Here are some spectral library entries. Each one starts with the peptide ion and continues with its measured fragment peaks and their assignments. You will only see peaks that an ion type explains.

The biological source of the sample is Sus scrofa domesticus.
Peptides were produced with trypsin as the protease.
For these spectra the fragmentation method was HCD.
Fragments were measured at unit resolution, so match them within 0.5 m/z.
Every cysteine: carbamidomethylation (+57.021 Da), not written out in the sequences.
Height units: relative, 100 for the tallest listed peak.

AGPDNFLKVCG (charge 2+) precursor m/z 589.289
  129.15: I = 100 [b2]
  226.11: I = 44 [b3]
  236.09: I = 92 [y2]
  335.06: I = 22 [y3]
  341.35: I = 49 [b4]
  438.11: I = 23 [b5-NH3]
  463.33: I = 55 [y4]
  525.19: I = 65 [y9(2+)]
  553.90: I = 22 [y10(2+)]
  576.36: I = 45 [y5]
  580.13: I = 66 [precursor-H2O(2+)]
  585.23: I = 26 [b6-NH3]
  723.38: I = 33 [y6]
  837.35: I = 29 [y7]
  952.46: I = 21 [y8]
Conf.: almost certain

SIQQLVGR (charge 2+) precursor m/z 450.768
  173.11: I = 100 [a2]
  175.19: I = 7 [y1]
  201.11: I = 18 [b2]
  232.14: I = 26 [y2]
  329.09: I = 5 [b3]
  331.21: I = 17 [y3]
  439.26: I = 9 [b4-H2O]
  444.32: I = 26 [y4]
  445.43: I = 4 [y4+i]
  555.32: I = 6 [y5-NH3]
  572.35: I = 36 [y5]
  573.38: I = 7 [y5+i]
  683.33: I = 19 [y6-NH3]
  684.33: I = 8 [y6-NH3+i]
  700.38: I = 61 [y6]
  701.39: I = 21 [y6+i]
  709.34: I = 6 [b7-NH3]
Conf.: almost certain

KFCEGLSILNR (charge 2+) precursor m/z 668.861
  175.13: I = 16 [y1]
  258.15: I = 9 [b2-H2O]
  276.12: I = 15 [b2]
  402.18: I = 11 [y3]
  515.31: I = 16 [y4]
  602.35: I = 24 [y5]
  603.44: I = 7 [y5+i]
  659.78: I = 14 [precursor-H2O(2+)]
  715.33: I = 11 [y6]
  772.45: I = 58 [y7]
  773.53: I = 14 [y7+i]
  804.32: I = 7 [b7-H2O]
  805.37: I = 9 [b7-NH3]
  822.48: I = 26 [b7]
  823.46: I = 12 [b7+i]
  883.52: I = 8 [y8-H2O]
  901.50: I = 31 [y8]
  902.45: I = 10 [y8+i]
  935.49: I = 19 [b8]
  936.50: I = 6 [b8+i]
  1061.56: I = 100 [y9]
  1062.51: I = 26 [y9+i]
  1208.63: I = 69 [y10]
  1209.52: I = 26 [y10+i]
Conf.: almost certain

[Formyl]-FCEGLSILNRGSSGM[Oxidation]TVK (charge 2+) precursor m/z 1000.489
  129.07: I = 17 [y1-H2O]
  130.14: I = 17 [y1-NH3]
  147.17: I = 37 [y1]
  246.19: I = 24 [y2]
  336.08: I = 29 [b2]
  347.18: I = 24 [y3]
  465.14: I = 38 [b3]
  504.15: I = 18 [b4-H2O]
  522.15: I = 100 [b4]
  523.12: I = 11 [b4+i]
  635.24: I = 31 [b5]
  636.30: I = 9 [b5+i]
  638.28: I = 9 [y6]
  704.26: I = 30 [b6-H2O]
  722.15: I = 18 [b6]
  768.33: I = 16 [y15(2+)]
  782.35: I = 19 [y8]
  817.29: I = 12 [b7-H2O]
  938.50: I = 9 [y9]
  991.45: I = 28 [precursor-H2O(2+)]
  1165.62: I = 17 [y11]
  1190.59: I = 8 [a10]
  1218.59: I = 12 [b10]
  1275.64: I = 8 [b11]
  1362.77: I = 17 [b12]
  1365.72: I = 21 [y13]
Conf.: highly likely